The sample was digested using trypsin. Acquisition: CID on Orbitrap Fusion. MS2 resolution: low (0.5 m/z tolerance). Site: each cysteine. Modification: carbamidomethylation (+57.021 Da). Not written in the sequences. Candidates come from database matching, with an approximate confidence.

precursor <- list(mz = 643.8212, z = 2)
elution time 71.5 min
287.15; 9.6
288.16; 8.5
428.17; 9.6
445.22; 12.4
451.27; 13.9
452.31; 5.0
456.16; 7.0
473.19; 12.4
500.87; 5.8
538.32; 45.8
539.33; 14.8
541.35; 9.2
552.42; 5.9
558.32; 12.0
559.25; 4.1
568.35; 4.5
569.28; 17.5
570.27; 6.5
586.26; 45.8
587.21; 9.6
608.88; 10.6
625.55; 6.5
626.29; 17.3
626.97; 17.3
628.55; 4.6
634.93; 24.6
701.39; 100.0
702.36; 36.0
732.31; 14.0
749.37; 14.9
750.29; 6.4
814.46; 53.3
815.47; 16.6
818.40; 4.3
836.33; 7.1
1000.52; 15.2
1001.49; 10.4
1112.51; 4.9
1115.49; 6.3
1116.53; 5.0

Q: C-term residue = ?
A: Arginine (R)

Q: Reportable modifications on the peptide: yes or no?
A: No.

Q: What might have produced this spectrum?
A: GNDWLYSYLR
Conf.: 99%

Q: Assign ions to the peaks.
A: 287.15: b3; 445.22: a4; 451.27: y3; 452.31: y3 isotope; 456.16: b4-NH3; 473.19: b4; 500.87: y7^2; 538.32: y4; 539.33: y4 isotope; 558.32: y8^2 or a5; 568.35: b5-H2O; 569.28: b5-NH3; 570.27: b5-NH3 isotope; 586.26: b5; 587.21: b5 isotope; 634.93: parent-H2O^2; 701.39: y5; 702.36: y5 isotope; 732.31: b6-NH3; 749.37: b6; 750.29: b6 isotope; 814.46: y6; 815.47: y6 isotope; 818.40: b7-H2O; 836.33: b7; 1000.52: y7; 1001.49: y7 isotope; 1112.51: b9; 1115.49: y8; 1116.53: y8 isotope